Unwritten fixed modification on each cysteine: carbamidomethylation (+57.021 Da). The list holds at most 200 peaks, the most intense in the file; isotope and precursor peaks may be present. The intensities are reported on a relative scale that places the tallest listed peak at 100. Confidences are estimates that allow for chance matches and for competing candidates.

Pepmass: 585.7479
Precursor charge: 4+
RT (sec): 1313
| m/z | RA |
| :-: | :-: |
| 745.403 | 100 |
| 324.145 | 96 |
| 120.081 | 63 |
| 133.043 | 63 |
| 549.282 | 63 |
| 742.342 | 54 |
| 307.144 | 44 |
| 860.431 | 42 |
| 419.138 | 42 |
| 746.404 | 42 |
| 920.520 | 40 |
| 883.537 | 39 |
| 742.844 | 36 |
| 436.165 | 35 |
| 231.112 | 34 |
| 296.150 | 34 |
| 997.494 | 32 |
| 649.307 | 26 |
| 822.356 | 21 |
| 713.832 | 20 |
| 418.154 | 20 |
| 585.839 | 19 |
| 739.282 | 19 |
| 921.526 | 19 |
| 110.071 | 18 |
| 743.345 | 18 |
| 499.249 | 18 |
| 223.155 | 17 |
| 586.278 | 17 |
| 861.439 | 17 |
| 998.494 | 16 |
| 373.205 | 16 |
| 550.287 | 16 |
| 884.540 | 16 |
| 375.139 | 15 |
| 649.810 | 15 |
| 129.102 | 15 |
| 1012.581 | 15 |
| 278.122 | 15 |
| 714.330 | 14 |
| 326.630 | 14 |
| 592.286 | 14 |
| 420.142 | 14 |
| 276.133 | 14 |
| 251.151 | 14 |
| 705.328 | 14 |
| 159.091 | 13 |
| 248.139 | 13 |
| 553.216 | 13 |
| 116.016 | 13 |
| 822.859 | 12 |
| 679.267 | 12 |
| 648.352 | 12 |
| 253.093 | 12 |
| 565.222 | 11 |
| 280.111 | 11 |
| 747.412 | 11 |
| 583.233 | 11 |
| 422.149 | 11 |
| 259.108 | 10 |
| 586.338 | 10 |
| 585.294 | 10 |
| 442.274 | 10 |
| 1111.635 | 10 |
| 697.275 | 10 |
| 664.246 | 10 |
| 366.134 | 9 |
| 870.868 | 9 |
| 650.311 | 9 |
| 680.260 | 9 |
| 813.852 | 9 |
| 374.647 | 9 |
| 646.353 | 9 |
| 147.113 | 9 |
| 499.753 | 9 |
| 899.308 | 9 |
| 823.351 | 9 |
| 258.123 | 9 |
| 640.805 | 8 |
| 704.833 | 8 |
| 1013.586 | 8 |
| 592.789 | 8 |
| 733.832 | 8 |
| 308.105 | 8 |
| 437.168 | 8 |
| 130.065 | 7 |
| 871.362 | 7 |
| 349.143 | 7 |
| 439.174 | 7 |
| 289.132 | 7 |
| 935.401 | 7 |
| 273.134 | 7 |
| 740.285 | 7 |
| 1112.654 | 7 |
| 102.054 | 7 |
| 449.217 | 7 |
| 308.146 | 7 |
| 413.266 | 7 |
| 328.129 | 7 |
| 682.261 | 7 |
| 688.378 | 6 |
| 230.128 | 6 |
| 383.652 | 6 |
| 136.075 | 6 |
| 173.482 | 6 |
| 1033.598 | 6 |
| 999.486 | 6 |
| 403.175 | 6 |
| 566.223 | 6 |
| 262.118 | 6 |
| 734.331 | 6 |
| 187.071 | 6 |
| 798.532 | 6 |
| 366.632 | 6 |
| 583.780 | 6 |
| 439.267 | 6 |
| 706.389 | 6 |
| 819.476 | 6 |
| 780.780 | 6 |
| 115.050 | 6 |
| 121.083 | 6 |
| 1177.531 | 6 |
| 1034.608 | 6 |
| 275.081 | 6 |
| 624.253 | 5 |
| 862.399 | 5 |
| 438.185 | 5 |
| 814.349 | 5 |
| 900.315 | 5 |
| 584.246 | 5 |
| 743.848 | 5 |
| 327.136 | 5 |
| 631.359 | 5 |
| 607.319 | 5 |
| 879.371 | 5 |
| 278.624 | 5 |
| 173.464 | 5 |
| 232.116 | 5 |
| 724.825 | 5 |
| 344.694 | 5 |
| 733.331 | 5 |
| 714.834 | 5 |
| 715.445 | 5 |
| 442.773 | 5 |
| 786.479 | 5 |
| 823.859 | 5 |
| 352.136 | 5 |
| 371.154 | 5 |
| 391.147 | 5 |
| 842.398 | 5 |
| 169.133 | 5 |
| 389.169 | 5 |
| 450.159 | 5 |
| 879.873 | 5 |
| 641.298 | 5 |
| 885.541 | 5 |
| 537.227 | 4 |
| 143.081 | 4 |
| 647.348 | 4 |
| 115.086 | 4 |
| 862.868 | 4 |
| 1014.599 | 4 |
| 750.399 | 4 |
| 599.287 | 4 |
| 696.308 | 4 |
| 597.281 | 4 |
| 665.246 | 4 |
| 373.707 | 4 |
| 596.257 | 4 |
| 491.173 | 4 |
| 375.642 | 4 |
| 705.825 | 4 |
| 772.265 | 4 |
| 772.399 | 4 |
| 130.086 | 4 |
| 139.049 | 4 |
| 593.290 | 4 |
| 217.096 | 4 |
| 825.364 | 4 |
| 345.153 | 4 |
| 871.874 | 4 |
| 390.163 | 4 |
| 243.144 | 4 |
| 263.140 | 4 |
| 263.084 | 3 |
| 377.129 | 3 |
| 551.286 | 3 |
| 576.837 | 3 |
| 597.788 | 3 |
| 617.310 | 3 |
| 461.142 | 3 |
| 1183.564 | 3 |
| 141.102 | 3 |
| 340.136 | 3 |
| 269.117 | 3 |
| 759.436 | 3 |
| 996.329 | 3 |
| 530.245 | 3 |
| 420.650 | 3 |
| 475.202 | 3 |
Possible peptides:
* QFCFNCGENWHDPVK[GG]CK: 99%
Modifications: a diglycine remnant of ubiquitin on K15
Elemental formula: C100H142N30O30S3
Theoretical neutral mass: 2338.9670 Da
Error: -1.9 ppm
Source protein: E3 ubiquitin-protein ligase ARIH1 (Arih1, Q9Z1K5)
Protein positions: 300-316
Residues the ladder does not order: Q1-F2
Peaks accounted for: 147.11 is y1; 307.14 is y2; 549.28 is y3; 648.35 is y4; 745.40 is y5; 373.21 is y5^2; 860.43 is y6; 997.49 is y7; 499.25 is y7^2; 1183.56 is y8; 592.29 is y8^2; 649.31 is y9^2; 713.83 is y10^2; 742.34 is y11^2; 822.36 is y12^2; 879.37 is y13^2; 276.13 is b2; 436.17 is b3; 583.23 is b4; 697.28 is b5; 129.10 is y1-H2O; 130.09 is y1-NH3; 289.13 is y2-H2O; 583.78 is y8-NH3^2; 704.83 is y10-H2O^2; 733.33 is y11-H2O^2; 733.83 is y11-NH3^2; 813.85 is y12-NH3^2; 870.87 is y13-NH3^2; 258.12 is b2-H2O; 259.11 is b2-NH3; 418.15 is b3-H2O; 419.14 is b3-NH3; 565.22 is b4-H2O; 679.27 is b5-H2O; 248.14 is a2; 187.07 is int. GE; 253.09 is int. HD; 262.12 is int. FN; 275.08 is int. NC; 280.11 is int. FC-CO; 296.15 is int. WH-CO; 308.11 is int. FC; 324.15 is int. WH; 403.18 is int. K[GG]C; 422.15 is int. CFN; 439.17 is int. WHD; 439.27 is int. PVK[GG]; 449.22 is int. HDPV; 461.14 is int. NCGE; 553.22 is int. NWHD; 102.05 is Imm-E; 110.07 is Imm-H; 120.08 is Imm-F; 133.04 is Imm-C(cam); 159.09 is Imm-W; 121.08 is Imm-F M+1; 308.15 is y2 M+1; 373.71 is y5^2 M+1; 420.14 is b3-NH3 M+1; 437.17 is b3 M+1; 499.75 is y7^2 M+1; 550.29 is y3 M+1; 551.29 is y3 M+2; 566.22 is b4-H2O M+1; 592.79 is y8^2 M+1; 593.29 is y8^2 M+2; 649.81 is y9^2 M+1; 650.31 is y9^2 M+2; 714.33 is y10^2 M+1; 714.83 is y10^2 M+2; 734.33 is y11-NH3^2 M+1; 742.84 is y11^2 M+1; 743.35 is y11^2 M+2; 743.85 is y11^2 M+3; 746.40 is y5 M+1; 747.41 is y5 M+2; 814.35 is y12-NH3^2 M+1; 822.86 is y12^2 M+1; 861.44 is y6 M+1; 879.87 is y13^2 M+1; 998.49 is y7 M+1

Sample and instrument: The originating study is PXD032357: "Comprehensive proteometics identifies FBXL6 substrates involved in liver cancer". The sample was prepared from Mus musculus. Enzyme: trypsin. Which instrument and fragmentation? Orbitrap Fusion and HCD.